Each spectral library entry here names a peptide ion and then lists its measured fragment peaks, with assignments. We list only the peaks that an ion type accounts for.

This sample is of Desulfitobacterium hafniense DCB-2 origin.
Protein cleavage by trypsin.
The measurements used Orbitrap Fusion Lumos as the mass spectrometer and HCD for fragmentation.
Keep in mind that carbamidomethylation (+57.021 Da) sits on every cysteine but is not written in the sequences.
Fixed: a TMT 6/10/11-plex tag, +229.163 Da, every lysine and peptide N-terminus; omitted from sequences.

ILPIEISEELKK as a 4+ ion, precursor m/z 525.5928
102.056 <1006> (imm E)
183.150 <360> (LP-CO internal)
189.088 <314> (SE-CO internal)
211.146 <309> (LP internal)
217.083 <453> (SE internal)
230.172 <2583> (cleaved tag)
315.262 <820> (a1)
340.189 <220> (PIE internal)
343.257 <2744> (b1)
346.127 <252> (SEE internal)
367.273 <1065> (y2²⁺)
376.278 <1251> (y1)
423.816 <1975> (y3²⁺)
428.346 <353> (a2)
456.342 <10000> (b2)
471.355 <295> (LK internal)
488.338 <3357> (y4²⁺)
552.860 <1732> (y5²⁺)
553.396 <595> (b3)
587.370 <551> (y6-H2O²⁺)
596.376 <6890> (y6²⁺)
638.485 <823> (a4)
652.918 <2025> (y7²⁺)
666.480 <3435> (b4)
708.435 <734> (y8-H2O²⁺)
717.440 <1055> (y8²⁺)
767.528 <938> (a5)
795.524 <5518> (b5)
Reliability: 0.99

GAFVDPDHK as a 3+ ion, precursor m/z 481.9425
110.072 <3901> (imm H)
120.082 <1123> (imm F)
185.094 <901> (DP-CO internal)
213.089 <839> (DP internal)
215.105 <201> (VD internal)
225.100 <371> (DH-CO internal)
230.172 <4744> (cleaved tag)
253.096 <826> (DH internal)
257.174 <6270> (y2²⁺)
259.199 <269> (a1)
287.195 <979> (b1)
305.682 <953> (y3-H2O²⁺)
314.688 <2263> (y3²⁺)
330.237 <1578> (a2)
350.149 <676> (PDH internal)
354.209 <1581> (y4-H2O²⁺)
358.233 <4160> (b2)
363.215 <1896> (y4²⁺)
376.280 <8228> (y1)
420.729 <197> (y5²⁺)
477.307 <2698> (a3)
495.329 <236> (y2-H2O)
505.303 <8740> (b3)
513.340 <6289> (y2)
576.377 <1011> (a4)
604.372 <2375> (b4)
610.357 <413> (y3-H2O)
628.368 <2147> (y3)
707.411 <272> (y4-H2O)
719.400 <10000> (b5)
725.422 <1564> (y4)
840.450 <285> (y5)
931.481 <1070> (b7)
Reliability: 0.99